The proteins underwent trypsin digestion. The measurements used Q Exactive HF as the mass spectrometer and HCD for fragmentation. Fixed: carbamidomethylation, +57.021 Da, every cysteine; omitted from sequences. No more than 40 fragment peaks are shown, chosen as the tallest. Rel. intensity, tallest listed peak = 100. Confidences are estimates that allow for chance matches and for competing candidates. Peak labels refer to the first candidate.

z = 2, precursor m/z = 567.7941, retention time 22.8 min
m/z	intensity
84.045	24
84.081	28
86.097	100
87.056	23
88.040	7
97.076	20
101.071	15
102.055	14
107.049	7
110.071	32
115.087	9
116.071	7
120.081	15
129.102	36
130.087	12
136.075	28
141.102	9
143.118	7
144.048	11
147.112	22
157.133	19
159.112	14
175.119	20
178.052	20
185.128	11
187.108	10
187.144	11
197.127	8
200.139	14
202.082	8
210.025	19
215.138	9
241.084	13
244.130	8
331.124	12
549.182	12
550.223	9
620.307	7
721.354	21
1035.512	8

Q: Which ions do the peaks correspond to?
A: y1 147.112 | y5 620.307 | y6 721.354 | y9 1035.512 | b2 187.108 | y1-H2O 129.102 | y1-NH3 130.087 | a2 159.112 | int. TND 331.124 | immonium K-NH3 84.081 | immonium L/I 86.097 | immonium N 87.056 | immonium D 88.040

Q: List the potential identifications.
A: VSNITNDMIK
Est. probability: 0.99
Could also be: nothing close

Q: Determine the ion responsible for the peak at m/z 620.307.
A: That's y5 at m/z 620.307, in other words the last 5 residues (NDMIK), charge 1+.

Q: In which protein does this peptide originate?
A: High molecular weight rhoptry protein 2 (RhopH2, Q8I060), residues 466 to 475.

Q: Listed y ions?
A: y1, y5, y6 and y9.